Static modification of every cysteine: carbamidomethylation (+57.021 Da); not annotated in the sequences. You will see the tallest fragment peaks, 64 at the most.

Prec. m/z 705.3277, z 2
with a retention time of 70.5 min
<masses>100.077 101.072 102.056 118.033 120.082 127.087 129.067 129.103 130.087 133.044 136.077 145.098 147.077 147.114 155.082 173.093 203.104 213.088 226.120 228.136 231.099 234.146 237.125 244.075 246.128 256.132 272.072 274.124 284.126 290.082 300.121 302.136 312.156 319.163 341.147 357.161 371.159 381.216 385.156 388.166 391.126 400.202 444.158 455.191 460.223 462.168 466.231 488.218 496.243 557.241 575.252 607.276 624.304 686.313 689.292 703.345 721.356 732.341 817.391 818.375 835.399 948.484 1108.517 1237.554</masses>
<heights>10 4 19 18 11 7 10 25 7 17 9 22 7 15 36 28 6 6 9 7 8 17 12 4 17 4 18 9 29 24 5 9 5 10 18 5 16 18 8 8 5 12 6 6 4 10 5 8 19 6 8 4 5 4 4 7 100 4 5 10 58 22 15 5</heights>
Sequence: ATECINPQDFSK
Certainty: very high
Modified residues: only the fixed ones; Theoretical neutral mass: 1408.6293 Da; From protein: Alcohol dehydrogenase class-3 (ADH5, P11766); Measured neutral mass: 1408.641 Da
Peak annotations: 101.072 [immonium Q], 102.056 [immonium E], 120.082 [immonium F], 129.103 [y1-H2O], 130.087 [y1-NH3], 133.044 [immonium C(cam)], 145.098 [a2], 147.114 [y1], 155.082 [b2-H2O], 173.093 [b2], 203.104 [internal TE-CO], 213.088 [internal TE-H2O], 226.120 [internal PQ], 228.136 [internal IN], 231.099 [internal TE], 234.146 [y2], 246.128 [internal CI-CO], 272.072 [internal EC-H2O], 274.124 [internal CI], 284.126 [b3-H2O], 290.082 [internal EC], 302.136 [b3], 341.147 [internal PQD], 381.216 [y3], 388.166 [internal CIN], 444.158 [b4-H2O], 455.191 [internal NPQD], 462.168 [b4], 466.231 [y8-NH3 2+], 488.218 [internal PQDF], 496.243 [y4], 557.241 [b5-H2O], 575.252 [b5], 607.276 [y5-NH3], 624.304 [y5], 689.292 [b6], 703.345 [y6-H2O], 721.356 [y6], 817.391 [y7-H2O], 818.375 [y7-NH3], 835.399 [y7], 948.484 [y8], 1108.517 [y9], 1237.554 [y10]

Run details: Sample organism: Homo sapiens. Experimental condition: method: Q Exactive, LC-MS/MS. Peptide fragmentation: HCD.